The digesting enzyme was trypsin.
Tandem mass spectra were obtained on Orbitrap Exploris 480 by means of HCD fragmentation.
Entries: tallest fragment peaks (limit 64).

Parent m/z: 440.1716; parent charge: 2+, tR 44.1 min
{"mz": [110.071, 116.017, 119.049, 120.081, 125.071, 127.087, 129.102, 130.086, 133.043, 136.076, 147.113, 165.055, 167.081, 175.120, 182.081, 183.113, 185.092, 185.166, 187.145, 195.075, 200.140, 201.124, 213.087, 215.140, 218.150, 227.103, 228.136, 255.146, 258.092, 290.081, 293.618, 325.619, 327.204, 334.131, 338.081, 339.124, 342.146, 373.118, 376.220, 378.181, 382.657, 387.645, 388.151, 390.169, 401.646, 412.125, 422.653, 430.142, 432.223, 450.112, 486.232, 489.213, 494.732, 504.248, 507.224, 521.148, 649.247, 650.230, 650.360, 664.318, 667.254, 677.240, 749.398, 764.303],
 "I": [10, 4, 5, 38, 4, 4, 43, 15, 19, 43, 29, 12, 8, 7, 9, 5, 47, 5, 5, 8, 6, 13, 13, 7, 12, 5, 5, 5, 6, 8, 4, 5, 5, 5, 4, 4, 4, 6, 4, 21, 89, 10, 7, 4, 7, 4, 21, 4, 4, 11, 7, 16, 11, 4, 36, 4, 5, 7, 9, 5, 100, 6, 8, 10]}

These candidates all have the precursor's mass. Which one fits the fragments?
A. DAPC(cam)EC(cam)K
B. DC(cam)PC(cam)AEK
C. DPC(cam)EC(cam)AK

Option C, DPC(cam)EC(cam)AK.

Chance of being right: 0.99
Marked peaks:
y5	667.254
y6²⁺	382.657
a2	185.092
y1-H2O	129.102
y4	507.224
y1	147.113
y3	378.181
immonium C(cam)	133.043
y4-H2O	489.213
y1-NH3	130.086
y2-NH3	201.124
b2	213.087
y2	218.150
int. C(cam)EC(cam)	450.112
y6	764.303
int. C(cam)E	290.081
b2-H2O	195.075
y5-NH3	650.230
b3	373.118
y2-H2O	200.140
int. PC(cam)	258.092
y5²⁺	334.131
y5-NH3²⁺	325.619
y5-H2O	649.247
int. C(cam)EC(cam)A	521.148